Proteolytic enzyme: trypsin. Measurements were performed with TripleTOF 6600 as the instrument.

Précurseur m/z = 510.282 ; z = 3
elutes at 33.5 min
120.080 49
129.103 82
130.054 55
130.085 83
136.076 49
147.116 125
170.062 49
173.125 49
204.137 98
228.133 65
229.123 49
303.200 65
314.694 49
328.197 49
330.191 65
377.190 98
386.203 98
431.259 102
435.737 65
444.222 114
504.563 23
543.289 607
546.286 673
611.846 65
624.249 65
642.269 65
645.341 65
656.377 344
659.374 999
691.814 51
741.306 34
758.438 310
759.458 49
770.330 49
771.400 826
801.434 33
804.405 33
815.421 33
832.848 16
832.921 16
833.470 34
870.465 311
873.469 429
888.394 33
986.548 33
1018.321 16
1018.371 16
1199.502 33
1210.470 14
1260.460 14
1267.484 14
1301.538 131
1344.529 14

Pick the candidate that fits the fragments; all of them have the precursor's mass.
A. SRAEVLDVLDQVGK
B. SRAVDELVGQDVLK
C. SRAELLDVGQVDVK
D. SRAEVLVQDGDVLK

A, which is SRAEVLDVLDQVGK. The b and y ions that match come to 16 for A, 7 for B, 1 for C and 5 for D.

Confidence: 0.99
Peaks accounted for: 129.103 (y1-H2O), 130.085 (y1-NH3), 204.137 (y2), 228.133 (QV internal), 303.200 (y3), 330.191 (y6²⁺), 386.203 (b7²⁺), 431.259 (y4), 435.737 (b8²⁺), 444.222 (b4), 543.289 (b5), 546.286 (y5), 656.377 (b6), 659.374 (y6), 758.438 (y7), 771.400 (b7), 870.465 (b8), 873.469 (y8), 986.548 (y9)